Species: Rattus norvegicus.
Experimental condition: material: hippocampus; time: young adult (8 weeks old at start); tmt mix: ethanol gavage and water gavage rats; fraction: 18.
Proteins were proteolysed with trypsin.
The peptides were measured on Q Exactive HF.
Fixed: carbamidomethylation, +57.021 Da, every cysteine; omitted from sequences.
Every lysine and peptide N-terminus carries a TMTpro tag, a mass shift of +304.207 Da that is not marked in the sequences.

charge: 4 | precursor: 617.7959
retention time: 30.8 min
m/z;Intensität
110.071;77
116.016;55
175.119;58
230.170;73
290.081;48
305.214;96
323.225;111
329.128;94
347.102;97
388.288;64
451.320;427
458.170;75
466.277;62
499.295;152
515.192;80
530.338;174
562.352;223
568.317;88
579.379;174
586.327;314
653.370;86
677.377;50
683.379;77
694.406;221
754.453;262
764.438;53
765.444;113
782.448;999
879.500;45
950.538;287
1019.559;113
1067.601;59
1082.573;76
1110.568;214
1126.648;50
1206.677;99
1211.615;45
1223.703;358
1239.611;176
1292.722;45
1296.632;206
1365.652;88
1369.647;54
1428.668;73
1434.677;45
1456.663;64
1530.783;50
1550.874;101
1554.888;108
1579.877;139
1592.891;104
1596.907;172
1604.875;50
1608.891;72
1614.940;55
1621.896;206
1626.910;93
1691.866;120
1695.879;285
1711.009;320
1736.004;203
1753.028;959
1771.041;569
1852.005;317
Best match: GHSPVPACEGCSCADQK 99%
Modified residues: only the fixed ones; Chemical formula: C88[13C]14H164N26[15N]4O34S3; Theoretical neutral mass: 2467.1539 Da; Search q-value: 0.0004; Protein match: 2-(3-amino-3-carboxypropyl)histidine synthase subunit 1 (Dph1, A0A0G2K269); Location: 430-446; Stretches of unproven order: G1-H2, S12-C13
Ions assigned: 110.071 [immonium H], 305.214 [whole tag], 329.128 [internal-PAC], 347.102 [internal-CEG], 451.320 [y1+], 458.170 [internal-PACE], 499.295 [b2+], 515.192 [internal-PACEG], 562.352 [y2-NH3+], 568.317 [b3-H2O+], 579.379 [y2+], 586.327 [b3+], 677.377 [y3-NH3+], 683.379 [b4+], 694.406 [y3+], 754.453 [a5+], 764.438 [b5-H2O+], 765.444 [y4+], 782.448 [b5+], 879.500 [b6+], 950.538 [b7+], 1082.573 [a8+], 1110.568 [b8+], 1211.615 [a9+], 1239.611 [b9+], 1296.632 [b10+], 1428.668 [a11+], 1456.663 [b11+]